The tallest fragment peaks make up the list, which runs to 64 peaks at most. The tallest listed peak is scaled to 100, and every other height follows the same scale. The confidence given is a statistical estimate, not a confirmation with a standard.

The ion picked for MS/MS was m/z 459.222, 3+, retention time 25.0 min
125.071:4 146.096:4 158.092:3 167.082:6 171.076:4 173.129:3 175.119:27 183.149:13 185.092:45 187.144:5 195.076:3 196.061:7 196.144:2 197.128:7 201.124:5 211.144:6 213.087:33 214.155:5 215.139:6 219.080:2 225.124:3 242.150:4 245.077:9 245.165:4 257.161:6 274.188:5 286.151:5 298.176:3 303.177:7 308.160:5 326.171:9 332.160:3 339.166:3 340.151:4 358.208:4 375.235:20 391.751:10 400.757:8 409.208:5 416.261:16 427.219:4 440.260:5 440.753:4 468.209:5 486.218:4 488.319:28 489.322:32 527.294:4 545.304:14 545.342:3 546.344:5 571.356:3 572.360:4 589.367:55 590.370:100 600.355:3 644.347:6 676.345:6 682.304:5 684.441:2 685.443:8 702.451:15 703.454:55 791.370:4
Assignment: QIDEVDMELQR
Certainty: 99%
Mods: none
Molecular formula: C56H94N16O22S
Calculated mass: 1374.6449 Da
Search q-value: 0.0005
Ion assignments: y1-NH3 158.092, y1 175.119, a2 214.155, b2-NH3 225.124, b2 242.150, y2-NH3 286.151, y2 303.177, b3-H2O 339.166, b3-NH3 340.151, y3 416.261, b4-H2O 468.209, b4 486.218, y4-H2O 527.294, y4 545.304, y5 676.345, b6-H2O 682.304, y6 791.370
Probable second peptide in the scan: DPLTITVR/2 at m/z 457.77, with b2 213.087, y2 274.188, b3 326.171, y3 375.235, b4 427.219, y4 488.319, y5 589.367, y6 702.451

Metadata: The protease here was trypsin. Instrument = Q Exactive.